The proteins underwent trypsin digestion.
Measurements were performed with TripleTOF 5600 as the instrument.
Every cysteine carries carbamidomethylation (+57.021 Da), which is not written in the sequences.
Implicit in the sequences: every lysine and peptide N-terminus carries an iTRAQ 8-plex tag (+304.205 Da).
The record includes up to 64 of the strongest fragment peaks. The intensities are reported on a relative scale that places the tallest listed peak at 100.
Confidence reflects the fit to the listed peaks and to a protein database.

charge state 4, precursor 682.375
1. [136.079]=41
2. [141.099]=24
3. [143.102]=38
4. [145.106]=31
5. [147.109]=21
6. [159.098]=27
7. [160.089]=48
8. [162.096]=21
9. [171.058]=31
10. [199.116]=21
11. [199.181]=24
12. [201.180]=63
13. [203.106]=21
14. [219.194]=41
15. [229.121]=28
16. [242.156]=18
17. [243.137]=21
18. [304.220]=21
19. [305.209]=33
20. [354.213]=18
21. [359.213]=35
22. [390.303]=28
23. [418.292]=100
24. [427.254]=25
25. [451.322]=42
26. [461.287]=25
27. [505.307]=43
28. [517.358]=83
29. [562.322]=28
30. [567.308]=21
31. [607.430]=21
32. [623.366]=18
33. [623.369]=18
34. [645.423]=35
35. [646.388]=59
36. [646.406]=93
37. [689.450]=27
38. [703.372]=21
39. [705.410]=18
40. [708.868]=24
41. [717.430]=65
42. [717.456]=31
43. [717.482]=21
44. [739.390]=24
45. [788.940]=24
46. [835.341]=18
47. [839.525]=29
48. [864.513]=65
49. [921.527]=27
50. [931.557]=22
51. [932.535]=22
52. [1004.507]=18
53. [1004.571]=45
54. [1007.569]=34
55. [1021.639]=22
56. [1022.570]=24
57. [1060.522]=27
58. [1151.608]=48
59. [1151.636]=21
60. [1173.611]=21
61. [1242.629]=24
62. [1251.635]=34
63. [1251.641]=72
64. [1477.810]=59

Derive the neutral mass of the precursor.
2725.471 Da, obtained as 4 × (m/z − 1.00728).

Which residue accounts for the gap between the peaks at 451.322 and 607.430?
The spacing comes out at 156.108. That corresponds to arginine (R), residue mass 156.101.

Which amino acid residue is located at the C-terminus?
Lysine, written K.

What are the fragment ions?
{"y1": 451.322, "y2": 607.430, "y6": 1007.569, "b1": 418.292, "b2": 517.358, "b3": 646.406, "b4": 717.456, "b5": 864.513, "b6": 921.527, "b7": 1022.570, "b8": 1151.636, "y3-17": 705.410, "y5-18": 932.535, "b7-18": 1004.571, "a1": 390.303, "a4": 689.450, "cleaved tag": 305.209}

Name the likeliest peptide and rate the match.
1. IVEAFGTEVLLENGDIDRK: 99%

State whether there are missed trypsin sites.
It contains 1, located after R18.

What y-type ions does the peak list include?
y1, y2 and y6.